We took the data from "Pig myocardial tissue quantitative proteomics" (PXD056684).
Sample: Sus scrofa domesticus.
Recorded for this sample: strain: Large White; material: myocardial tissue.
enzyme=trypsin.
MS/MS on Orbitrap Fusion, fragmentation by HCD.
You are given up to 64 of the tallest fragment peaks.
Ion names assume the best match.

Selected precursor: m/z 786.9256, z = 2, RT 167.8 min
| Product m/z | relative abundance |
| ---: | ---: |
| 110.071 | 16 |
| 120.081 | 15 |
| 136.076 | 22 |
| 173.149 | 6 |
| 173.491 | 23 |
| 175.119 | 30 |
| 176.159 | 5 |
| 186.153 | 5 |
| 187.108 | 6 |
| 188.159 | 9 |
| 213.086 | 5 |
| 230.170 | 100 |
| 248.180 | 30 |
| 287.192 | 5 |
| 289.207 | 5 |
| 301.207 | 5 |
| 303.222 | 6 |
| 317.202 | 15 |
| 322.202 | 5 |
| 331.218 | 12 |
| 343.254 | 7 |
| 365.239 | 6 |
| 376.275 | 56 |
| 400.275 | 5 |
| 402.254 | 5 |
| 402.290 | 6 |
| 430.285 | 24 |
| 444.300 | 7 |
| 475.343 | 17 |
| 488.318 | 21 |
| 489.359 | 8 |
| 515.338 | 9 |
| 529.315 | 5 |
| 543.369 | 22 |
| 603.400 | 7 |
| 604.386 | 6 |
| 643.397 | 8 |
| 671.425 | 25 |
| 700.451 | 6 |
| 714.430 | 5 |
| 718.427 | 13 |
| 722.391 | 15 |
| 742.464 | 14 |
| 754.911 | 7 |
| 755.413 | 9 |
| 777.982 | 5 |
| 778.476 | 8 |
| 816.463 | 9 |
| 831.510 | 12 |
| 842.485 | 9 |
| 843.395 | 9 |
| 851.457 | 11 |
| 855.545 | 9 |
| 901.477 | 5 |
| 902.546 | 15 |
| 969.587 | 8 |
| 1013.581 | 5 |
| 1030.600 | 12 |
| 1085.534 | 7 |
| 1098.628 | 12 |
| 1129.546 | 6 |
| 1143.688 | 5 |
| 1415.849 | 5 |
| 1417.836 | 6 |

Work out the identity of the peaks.
175.119 y1 +R
488.318 y4 +TVI
851.457 y7 +FTD
1129.546 y9 +YD
331.218 b1 +[TMT6plex]-T
444.300 b2 +I
722.391 b4 +YD
1085.534 b7 +FTD
303.222 a1
120.081 imm. F
136.076 imm. Y
230.170 whole tag

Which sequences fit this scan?
[TMT6plex]-TIYDFTDTVIR, near certain, 99%

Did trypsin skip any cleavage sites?
There are none.